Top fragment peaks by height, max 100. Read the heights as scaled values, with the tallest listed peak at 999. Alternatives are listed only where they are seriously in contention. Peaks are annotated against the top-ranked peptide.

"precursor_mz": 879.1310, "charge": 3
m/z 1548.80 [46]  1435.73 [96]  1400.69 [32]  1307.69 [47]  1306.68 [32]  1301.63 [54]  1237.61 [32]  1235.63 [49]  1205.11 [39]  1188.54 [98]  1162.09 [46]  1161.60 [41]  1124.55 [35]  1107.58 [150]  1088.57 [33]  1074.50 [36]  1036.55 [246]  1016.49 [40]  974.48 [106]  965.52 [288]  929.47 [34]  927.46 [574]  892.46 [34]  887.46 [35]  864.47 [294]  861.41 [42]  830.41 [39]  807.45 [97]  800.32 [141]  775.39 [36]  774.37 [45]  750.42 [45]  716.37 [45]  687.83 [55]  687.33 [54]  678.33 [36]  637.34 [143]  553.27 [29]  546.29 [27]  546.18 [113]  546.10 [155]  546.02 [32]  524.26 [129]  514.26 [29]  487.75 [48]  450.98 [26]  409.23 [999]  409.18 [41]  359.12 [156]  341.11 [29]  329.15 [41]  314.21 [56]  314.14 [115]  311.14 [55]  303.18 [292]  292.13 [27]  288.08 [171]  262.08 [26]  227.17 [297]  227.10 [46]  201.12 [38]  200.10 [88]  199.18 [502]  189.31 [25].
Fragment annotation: {"a2": 199.18, "AQ internal": 200.10, "IS internal": 201.12, "PE internal": 227.10, "b2": 227.17, "EAQ-H2O internal": 311.14, "SPE internal": 314.14, "b3": 314.21, "EAQ internal": 329.15, "y3": 409.23, "y4": 524.26, "y5": 637.34, "y6": 750.42, "y7": 807.45, "y8": 864.47, "y9": 965.52, "b9": 974.48, "y10": 1036.55, "y11": 1107.58, "y22^2+": 1161.60, "y23^2+": 1205.11, "y12": 1235.63, "y13": 1306.68, "y13 iso1": 1307.69, "y14": 1435.73, "y15": 1548.80}
Top candidate: LISPESTVM[Oxidation]LLEAQAATGGIIDPHR
Chance of being right: 99%
Calculated mass: 2634.3687 Da
Precursor error: +0.9 ppm
Matched intensity: 59%
Cleavages seen: 16 of 24
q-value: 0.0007
Observed mass: 2634.371 Da
Order taken from the database: P4-M9, P23-R25

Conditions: The protease here was trypsin. These are HCD spectra acquired on Q Exactive.